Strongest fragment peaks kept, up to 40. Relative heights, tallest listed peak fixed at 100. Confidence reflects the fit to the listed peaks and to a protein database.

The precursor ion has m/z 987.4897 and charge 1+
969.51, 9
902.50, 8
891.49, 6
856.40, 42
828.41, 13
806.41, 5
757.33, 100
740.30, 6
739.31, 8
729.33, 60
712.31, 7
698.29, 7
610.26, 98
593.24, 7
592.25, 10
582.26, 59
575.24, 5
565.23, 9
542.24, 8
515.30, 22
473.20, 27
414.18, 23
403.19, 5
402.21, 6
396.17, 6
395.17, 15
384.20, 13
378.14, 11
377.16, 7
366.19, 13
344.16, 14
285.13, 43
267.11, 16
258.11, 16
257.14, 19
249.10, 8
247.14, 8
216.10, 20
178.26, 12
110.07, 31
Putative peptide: SQQEHFVL (99%)
Modifications: none
Chemical formula: C44H66N12O14
Theoretical neutral mass: 986.4821 Da
Mass error: +0.3 ppm
Explained intensity: 85%
Backbone bonds with an ion: 6 of 7
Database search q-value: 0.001
Source protein: N-acetyltransferase ESCO2 (ESCO2, Q56NI9)
Taxon: Homo sapiens
Residues the ladder does not order: S1-Q2
What each peak is: Imm-H 110.07, b2 216.10, int FV 247.14, int EH-H2O 249.10, int HF-CO 257.14, int QE 258.11, int EH 267.11, int HF 285.13, b3 344.16, int QEH-H2O 377.16, int HFV 384.20, int QEH 395.17, int EHF-H2O 396.17, int EHF 414.18, b4 473.20, y4 515.30, int QEHF 542.24, a5 582.26, b5-H2O 592.25, b5-NH3 593.24, b5 610.26, a6 729.33, b6-H2O 739.31, b6-NH3 740.30, b6 757.33, b7 856.40

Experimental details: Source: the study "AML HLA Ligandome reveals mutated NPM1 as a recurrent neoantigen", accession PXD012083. The sample originates from Homo sapiens. Sample details: clinical group: acute myeloid leukemia; extract: HLA-bound peptides (immunoprecipitation). Protease treatment was omitted before the peptides were measured. The method of fragmentation was HCD.